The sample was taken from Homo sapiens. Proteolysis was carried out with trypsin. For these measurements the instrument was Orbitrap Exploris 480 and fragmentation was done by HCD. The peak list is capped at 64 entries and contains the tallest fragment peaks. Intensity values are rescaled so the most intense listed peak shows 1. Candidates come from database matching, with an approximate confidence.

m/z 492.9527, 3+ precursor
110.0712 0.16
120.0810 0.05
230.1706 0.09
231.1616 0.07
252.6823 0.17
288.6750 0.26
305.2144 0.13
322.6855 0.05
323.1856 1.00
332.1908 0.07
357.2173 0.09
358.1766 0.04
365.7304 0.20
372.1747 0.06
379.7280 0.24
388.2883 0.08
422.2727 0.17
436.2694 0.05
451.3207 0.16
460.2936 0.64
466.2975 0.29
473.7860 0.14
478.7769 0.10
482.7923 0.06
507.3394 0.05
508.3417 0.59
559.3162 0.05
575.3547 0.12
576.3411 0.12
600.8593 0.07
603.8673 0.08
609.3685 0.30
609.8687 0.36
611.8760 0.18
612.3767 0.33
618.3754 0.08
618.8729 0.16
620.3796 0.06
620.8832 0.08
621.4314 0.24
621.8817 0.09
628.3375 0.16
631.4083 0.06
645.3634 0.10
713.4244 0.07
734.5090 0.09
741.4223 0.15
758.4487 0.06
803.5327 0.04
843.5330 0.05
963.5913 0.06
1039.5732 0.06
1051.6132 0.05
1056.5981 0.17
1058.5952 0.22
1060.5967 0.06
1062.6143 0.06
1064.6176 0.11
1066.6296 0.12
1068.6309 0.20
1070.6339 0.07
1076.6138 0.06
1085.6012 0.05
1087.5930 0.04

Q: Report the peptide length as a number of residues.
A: The peptide has 7 residues.

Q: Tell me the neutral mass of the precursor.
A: 1475.836 Da, calculated as (m/z − 1.00728) × 3.

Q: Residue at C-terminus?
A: It is lysine (K).

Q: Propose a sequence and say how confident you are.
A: [+304.2071]-RDS[+79.9663]IIGK[+304.2071] [0.99]

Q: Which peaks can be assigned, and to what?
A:
m/z 323.1856: b3-H3PO4++
m/z 460.2936: parent-H3PO4+++
m/z 508.3417: y2
m/z 288.6750: b2++
m/z 621.4314: y3
m/z 379.7280: b4-H3PO4++
m/z 451.3207: y1
m/z 305.2144: cleaved tag
m/z 576.3411: b2
m/z 645.3634: b3-H3PO4
m/z 734.5090: y4
m/z 231.1616: b1++
m/z 372.1747: b3++
m/z 758.4487: b4-H3PO4
m/z 559.3162: b2-NH3
m/z 436.2694: b5-H3PO4++
m/z 803.5327: y5-H3PO4